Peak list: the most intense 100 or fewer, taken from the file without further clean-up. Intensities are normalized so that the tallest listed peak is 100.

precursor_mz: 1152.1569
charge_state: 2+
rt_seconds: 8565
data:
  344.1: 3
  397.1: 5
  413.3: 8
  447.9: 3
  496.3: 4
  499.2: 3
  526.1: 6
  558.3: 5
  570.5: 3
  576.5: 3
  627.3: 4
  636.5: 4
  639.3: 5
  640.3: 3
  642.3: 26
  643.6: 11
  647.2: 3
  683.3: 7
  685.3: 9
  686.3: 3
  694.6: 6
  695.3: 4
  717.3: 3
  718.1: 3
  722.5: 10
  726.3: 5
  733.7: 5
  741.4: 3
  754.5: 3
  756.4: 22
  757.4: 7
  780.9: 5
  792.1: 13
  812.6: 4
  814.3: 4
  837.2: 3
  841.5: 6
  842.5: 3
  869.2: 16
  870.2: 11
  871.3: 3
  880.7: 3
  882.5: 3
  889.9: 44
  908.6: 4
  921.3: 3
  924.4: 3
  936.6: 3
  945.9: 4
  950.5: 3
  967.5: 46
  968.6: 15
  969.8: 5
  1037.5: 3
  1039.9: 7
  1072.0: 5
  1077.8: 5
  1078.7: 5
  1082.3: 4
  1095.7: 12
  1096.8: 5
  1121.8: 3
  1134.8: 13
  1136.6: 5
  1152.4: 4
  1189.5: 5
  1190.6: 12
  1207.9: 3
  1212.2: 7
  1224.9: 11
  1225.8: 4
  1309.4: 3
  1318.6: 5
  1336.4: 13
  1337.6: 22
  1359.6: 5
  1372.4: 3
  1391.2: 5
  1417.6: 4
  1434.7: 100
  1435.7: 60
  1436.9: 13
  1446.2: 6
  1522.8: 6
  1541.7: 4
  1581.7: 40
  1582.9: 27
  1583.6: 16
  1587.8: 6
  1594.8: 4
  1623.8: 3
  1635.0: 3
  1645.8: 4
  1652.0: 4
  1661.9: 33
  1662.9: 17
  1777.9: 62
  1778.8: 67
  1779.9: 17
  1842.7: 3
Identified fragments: 642.3 y(6), 741.4 y(7) +V, 967.5 y(9) +PE, 1337.6 y(12) +IEQ, 1434.7 y(13) +P, 1581.7 y(14) +F, 1777.9 y(16) +PV, 889.9 y(16)^2, 413.3 b(4), 526.1 b(5) +L, 722.5 b(7) +PV, 1661.9 b(15), 950.5 y(9)-NH3, 1417.6 y(13)-NH3, 1190.6 b(11)-H2O, 1318.6 b(12)-H2O, 1095.7 y(20)^2 or y(10), 968.6 y(9) M+1, 1435.7 y(13) M+1, 1582.9 y(14) M+1, 1662.9 b(15) M+1, 1778.8 y(16) M+1
Proposed sequence: LLDALPVFPIEQPEVPEGIVK
P(correct): 99%
Other contenders: none found
Molecular formula: C109H175N23O31 | Precursor mass error: +7.3 ppm | Explained intensity: 59% | Cleavages seen: 8 of 20 | From protein: ATP-dependent DNA helicase DinG (dinG, Q8X7X9) | Location: 683-703 | Taxon: Escherichia coli | Neutral mass: 2302.299 Da

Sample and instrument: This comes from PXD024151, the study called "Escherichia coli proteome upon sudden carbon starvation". Species: Escherichia coli. The sample: material: cells. The protease used was trypsin. Fragmentation by CID; spectra measured on LTQ Orbitrap Elite. Low-resolution MS/MS; allow 0.5 m/z on fragment masses.